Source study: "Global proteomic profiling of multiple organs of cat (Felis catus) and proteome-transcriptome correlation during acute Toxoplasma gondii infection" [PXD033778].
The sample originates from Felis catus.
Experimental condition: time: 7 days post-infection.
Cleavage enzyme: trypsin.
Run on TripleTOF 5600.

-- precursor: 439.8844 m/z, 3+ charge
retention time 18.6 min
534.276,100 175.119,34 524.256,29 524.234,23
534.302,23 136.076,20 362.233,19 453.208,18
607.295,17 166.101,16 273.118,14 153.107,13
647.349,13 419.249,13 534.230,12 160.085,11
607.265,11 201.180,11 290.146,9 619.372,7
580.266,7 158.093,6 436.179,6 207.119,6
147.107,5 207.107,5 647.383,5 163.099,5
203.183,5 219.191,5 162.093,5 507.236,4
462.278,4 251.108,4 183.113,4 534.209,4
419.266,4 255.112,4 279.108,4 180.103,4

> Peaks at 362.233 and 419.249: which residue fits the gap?
A gap of 57.016 fits glycine (G), residue mass 57.021.

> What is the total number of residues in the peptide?
The peptide is 9 residues long.

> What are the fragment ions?
175.119 -> y1 +R | 290.146 -> y2 +D | 453.208 -> y3 +Y | 524.256 -> y4 +A | 362.233 -> b1 +(itraq8)-G | 419.249 -> b2 +G | 534.276 -> b3 +D | 158.093 -> y1-NH3 | 273.118 -> y2-NH3 | 436.179 -> y3-NH3 | 136.076 -> immonium Y

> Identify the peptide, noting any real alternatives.
1. (itraq8)-GGDLM(ox)AYDR, confident

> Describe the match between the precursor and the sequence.
Calc. m/z 439.8852, error -1.8 ppm.

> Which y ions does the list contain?
y1, y2, y3 and y4.

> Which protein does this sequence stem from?
Heterogeneous nuclear ribonucleoprotein K (HNRNPK, A0ABI7WK84), residues 317 to 325.